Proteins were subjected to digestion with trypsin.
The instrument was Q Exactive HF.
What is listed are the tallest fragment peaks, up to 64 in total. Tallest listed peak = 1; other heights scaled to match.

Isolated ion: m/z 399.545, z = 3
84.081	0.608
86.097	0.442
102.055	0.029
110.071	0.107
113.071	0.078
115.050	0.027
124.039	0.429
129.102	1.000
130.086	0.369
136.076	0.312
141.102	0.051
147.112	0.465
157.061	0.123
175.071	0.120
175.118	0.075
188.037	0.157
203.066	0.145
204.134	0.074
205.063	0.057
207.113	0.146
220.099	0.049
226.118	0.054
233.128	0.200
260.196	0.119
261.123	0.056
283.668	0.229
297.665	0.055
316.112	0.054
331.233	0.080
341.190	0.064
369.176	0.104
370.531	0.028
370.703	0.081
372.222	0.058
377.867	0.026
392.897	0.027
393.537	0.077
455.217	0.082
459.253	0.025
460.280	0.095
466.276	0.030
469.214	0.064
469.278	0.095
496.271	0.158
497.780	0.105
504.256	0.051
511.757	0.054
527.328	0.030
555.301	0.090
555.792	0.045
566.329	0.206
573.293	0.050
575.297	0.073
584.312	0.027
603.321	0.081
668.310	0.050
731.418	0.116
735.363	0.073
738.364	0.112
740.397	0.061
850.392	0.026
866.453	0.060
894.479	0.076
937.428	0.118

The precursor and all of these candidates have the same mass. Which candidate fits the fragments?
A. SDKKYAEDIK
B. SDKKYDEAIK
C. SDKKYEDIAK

Candidate B.

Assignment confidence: high
Peak assignments: 129.102 y1-H2O; 84.081 immonium K-NH3; 147.112 y1; 86.097 immonium L/I; 130.086 y1-NH3; 136.076 immonium Y; 203.066 b2; 175.071 a2; 260.196 y2; 937.428 b8; 738.364 y6; 497.780 y8²⁺; 369.176 b6²⁺; 460.280 y4; 555.301 y9²⁺; 331.233 y3; 393.537 p-H2O³⁺; 575.297 y5; 469.214 b8²⁺; 866.453 y7; 372.222 internal DKK; 316.112 internal DEA; 102.055 immonium E; 370.531 y9³⁺; 459.253 b4